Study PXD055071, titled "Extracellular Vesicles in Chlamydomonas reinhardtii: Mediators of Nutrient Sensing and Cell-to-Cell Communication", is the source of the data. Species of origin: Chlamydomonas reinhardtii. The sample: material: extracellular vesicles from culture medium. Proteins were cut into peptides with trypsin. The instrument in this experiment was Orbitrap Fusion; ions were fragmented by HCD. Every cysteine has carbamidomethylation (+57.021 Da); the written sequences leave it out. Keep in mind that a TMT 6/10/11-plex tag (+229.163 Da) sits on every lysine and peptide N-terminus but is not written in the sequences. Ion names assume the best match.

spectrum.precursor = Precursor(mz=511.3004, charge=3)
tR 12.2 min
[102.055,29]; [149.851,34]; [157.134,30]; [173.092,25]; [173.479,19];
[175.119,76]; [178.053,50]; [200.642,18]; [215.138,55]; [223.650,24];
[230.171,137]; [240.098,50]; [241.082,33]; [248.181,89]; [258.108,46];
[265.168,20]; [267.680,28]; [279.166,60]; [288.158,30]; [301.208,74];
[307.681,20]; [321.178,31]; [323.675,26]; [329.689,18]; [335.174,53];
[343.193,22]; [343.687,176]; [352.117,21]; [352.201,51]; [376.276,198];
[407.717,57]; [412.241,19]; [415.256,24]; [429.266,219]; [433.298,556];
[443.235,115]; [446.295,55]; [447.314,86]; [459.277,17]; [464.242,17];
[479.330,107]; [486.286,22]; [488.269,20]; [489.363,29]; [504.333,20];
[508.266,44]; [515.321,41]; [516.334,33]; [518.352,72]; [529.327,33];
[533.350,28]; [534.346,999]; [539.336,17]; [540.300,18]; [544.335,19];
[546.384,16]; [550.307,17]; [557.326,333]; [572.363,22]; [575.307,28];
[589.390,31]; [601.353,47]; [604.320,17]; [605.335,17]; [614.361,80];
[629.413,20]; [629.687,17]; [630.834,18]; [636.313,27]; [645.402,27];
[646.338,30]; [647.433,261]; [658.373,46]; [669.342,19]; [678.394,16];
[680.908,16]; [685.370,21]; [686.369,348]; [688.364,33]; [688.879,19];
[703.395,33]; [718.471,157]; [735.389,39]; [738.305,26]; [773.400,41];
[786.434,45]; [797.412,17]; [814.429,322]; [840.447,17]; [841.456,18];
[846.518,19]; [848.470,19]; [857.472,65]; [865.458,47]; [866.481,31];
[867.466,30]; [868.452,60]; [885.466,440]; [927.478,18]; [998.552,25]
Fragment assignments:
| m/z | ion |
|---|---|
| 376.276 | y1 +K |
| 433.298 | y2 +G |
| 534.346 | y3 +T |
| 267.680 | y3++ |
| 647.433 | y4 +I |
| 718.471 | y5 +A |
| 301.208 | b1 +A |
| 429.266 | b2 +Q |
| 557.326 | b3 +Q |
| 686.369 | b4 +E |
| 814.429 | b5 +Q |
| 885.466 | b6 +A |
| 998.552 | b7 +I |
| 516.334 | y3-H2O |
| 415.256 | y6-NH3++ |
| 412.241 | b2-NH3 |
| 540.300 | b3-NH3 |
| 669.342 | b4-NH3 |
| 529.327 | a3 |
| 658.373 | a4 |
| 786.434 | a5 |
| 857.472 | a6 |
| 215.138 | IT internal |
| 240.098 | QE-H2O internal |
| 258.108 | QE internal |
| 102.055 | immonium E |
| 230.171 | intact tag |
Likeliest peptide: AQQEQAITGK
Reliability: 99%
Modified residues: only the fixed ones
Calculated monoisotopic mass: 1530.8772 Da
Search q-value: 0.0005
Observed mass: 1530.879 Da